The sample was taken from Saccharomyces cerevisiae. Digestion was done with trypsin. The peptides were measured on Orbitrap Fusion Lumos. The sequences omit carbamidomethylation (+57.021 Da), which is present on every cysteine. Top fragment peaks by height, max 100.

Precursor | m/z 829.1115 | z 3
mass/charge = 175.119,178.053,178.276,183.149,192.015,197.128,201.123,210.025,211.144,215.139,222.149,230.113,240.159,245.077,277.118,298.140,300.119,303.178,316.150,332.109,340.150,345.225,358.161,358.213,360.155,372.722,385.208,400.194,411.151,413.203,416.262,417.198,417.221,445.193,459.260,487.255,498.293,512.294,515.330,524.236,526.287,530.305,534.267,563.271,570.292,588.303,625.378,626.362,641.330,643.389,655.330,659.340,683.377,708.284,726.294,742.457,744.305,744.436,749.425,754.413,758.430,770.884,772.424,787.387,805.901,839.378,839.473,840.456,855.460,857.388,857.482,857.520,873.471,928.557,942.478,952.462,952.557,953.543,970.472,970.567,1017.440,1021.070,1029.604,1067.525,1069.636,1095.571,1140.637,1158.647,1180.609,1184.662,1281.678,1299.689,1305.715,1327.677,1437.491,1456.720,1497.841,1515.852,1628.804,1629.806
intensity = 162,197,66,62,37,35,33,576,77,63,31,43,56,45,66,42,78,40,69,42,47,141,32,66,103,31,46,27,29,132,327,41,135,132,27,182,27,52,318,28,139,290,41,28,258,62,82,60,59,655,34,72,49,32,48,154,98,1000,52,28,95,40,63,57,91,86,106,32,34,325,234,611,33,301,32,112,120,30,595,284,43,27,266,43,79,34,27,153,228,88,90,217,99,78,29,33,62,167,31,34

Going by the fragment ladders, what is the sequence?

The uncharged mass of the precursor at m/z 829.1115 (3+) is 2484.313 Da.

The y series goes from the C-terminus, and its starting value is water plus a proton (19.018):
y1 175.119: +156.101 = R
y(n) 345.225: +170.106 = a gap that may be A + V, or G + L/I (this step gives no order)
y(n) 416.262: +71.037 = A
y(n) 515.330: +99.068 = V
y(n) 643.389: +128.059 = Q
y(n) 744.436: +101.047 = T
y(n) 857.520: +113.084 = L/I
y(n) 928.557: +71.037 = A
y(n) 1029.604: +101.047 = T
y(n) 1158.647: +129.043 = E
y(n) 1305.715: +147.068 = F
y(n) 1515.852: +210.137 = a gap that may be L/I + P (this step gives no order)
Subtract the last y ion from the whole peptide (MH+): 969.47 = a stretch that the mass alone does not identify

b series (read from the N-terminus; start 1.007, a proton):
b2 201.123: +200.116 = a gap that may be L/I + S, or T + V (this step gives no order)
b3 316.150: +115.027 = D
b4 445.193: +129.043 = E
b(n) 744.305: +299.112 = a stretch that the mass alone does not identify
b(n) 857.388: +113.083 = L/I
b(n) 970.472: +113.084 = L/I
b(n) 1067.525: +97.053 = P
b(n) 1180.609: +113.084 = L/I
b(n) 1327.677: +147.068 = F
b(n) 1456.720: +129.043 = E
b(n) 1628.804: +172.084 = a gap that may be A + T (this step gives no order)

Combined: <gap 200.116>DE<gap 299.112>LLPLFETALTQVA<gap 170.106>R. These steps give only the mass of each gap. I and L are not distinguished.

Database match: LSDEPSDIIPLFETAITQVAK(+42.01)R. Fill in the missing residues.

200.116 = LS (calculated 200.116)
299.112 = PSD (calculated 299.112)
170.106 = K(+42.01) (calculated 170.106)
Its calculated mass is 2484.311 Da, and the precursor gives 2484.313.

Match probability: 90%
Fragment assignments: y1 = 175.12, y2 = 345.23, y3 = 416.26, y4 = 515.33, y5 = 643.39, y6 = 744.44, y6 2+ = 372.72, y7 = 857.52, y8 = 928.56, y9 = 1029.60, y10 = 1158.65, y11 = 1305.72, y13 = 1515.85, y13 2+ = 758.43, y18 2+ = 1021.07, b2 = 201.12, b3 = 316.15, b4 = 445.19, b7 = 744.31, b8 = 857.39, b9 = 970.47, b10 = 1067.53, b11 = 1180.61, b12 = 1327.68, b13 = 1456.72, b15 = 1628.80, y5-NH3 = 626.36, y10-H2O = 1140.64, y13-H2O = 1497.84, y13-H2O 2+ = 749.43, b3-H2O = 298.14, b5-H2O = 524.24, b7-H2O = 726.29, b8-H2O = 839.38, b9-H2O = 952.46, a4 = 417.20, a9 = 942.48, a12 = 1299.69, internal IP-CO = 183.15, internal IT-H2O = 197.13, internal IP = 211.14, internal IT = 215.14, internal TQ = 230.11, internal DE = 245.08, internal FE = 277.12, internal PSD = 300.12, internal SDE = 332.11, internal PLF = 358.21, internal PSDI = 413.20, internal PLFE = 487.26, internal PSDII = 526.29, internal PLFET = 588.30, internal PLFETA = 659.34, b15 isotope = 1629.81